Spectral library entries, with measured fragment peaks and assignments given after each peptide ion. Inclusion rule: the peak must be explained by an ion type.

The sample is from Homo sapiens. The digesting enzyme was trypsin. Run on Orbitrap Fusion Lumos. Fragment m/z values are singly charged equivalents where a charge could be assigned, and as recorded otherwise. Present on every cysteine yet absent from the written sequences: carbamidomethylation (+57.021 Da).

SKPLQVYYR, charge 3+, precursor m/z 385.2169
136.08 / 28.7 immonium Y,
175.12 / 24.8 y1,
216.13 / 8.5 b2,
321.16 / 15.1 y2-NH3,
338.18 / 38.9 y2,
339.20 / 17.2 int(PLQ),
501.25 / 100.0 y3,
600.31 / 77.8 y4,
711.35 / 27.6 y5-NH3,
728.37 / 9.4 y5
Chance of being right: 99%